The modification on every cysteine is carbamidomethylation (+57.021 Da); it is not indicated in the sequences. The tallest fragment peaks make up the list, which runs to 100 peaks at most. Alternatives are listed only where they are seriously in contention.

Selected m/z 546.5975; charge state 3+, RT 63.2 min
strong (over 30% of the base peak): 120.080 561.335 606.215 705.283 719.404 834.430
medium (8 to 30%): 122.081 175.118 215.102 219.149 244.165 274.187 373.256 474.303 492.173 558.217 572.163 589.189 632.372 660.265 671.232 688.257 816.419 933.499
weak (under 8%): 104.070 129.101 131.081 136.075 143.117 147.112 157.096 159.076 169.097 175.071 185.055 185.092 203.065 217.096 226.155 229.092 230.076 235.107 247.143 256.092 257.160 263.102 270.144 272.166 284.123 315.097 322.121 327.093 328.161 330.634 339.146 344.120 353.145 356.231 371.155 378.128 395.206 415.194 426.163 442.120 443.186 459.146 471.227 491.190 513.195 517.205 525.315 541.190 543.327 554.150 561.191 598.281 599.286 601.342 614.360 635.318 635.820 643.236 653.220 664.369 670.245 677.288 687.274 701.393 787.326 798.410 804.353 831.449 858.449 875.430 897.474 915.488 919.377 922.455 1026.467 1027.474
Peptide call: FDDNNVVDSASTVVR
Estimated probability: 0.99
Mods: none | Monoisotopic mass: 1636.7693 Da | Mass error: +0.8 ppm | Bond coverage: 13 of 14 | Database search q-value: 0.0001 | From protein: Nuclear transport factor 2 domain-containing protein (KIW84_035797, A0A9D4Y338) | Location: 67-81 | Protein's organism: Pisum sativum | Precursor neutral mass: 1636.771 Da
Peak assignments: imm F at 120.080 | internal SA-CO at 131.081 | internal SA at 159.076 | internal DS-CO at 175.071 | y1 at 175.118 | internal DS-H2O at 185.055 | internal DS at 203.065 | internal VD at 215.102 | internal NN at 229.092 | internal DN at 230.076 | a2 at 235.107 | y2-NH3 at 257.160 | b2 at 263.102 | y5-H2O²⁺ at 272.166 | y2 at 274.187 | internal NNV at 328.161 | internal DNN at 344.120 | y3-NH3 at 356.231 | y3 at 373.256 | b3 at 378.128 | internal DNNV at 443.186 | internal DDNN at 459.146 | y4 at 474.303 | b4 at 492.173 | y5-H2O at 543.327 | y5 at 561.335 | b5-NH3 at 589.189 | b5 at 606.215 | y6-H2O at 614.360 | y6 at 632.372 | a6 at 677.288 | b6-H2O at 687.274 | b6-NH3 at 688.257 | y7-H2O at 701.393 | b6 at 705.283 | y7 at 719.404 | b7-NH3 at 787.326 | b7 at 804.353 | y8-H2O at 816.419 | y8 at 834.430 | y9-H2O at 915.488 | b8 at 919.377 | y9 at 933.499

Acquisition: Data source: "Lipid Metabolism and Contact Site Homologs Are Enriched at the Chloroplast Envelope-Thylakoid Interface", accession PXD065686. The sample analysed here came from Lathyrus oleraceus. Sample conditions: material: chloroplast membrane fraction; extract: sucrose gradient membrane fraction, in-gel tryptic digest. Proteolytic enzyme: trypsin. Acquisition was done on Orbitrap Eclipse.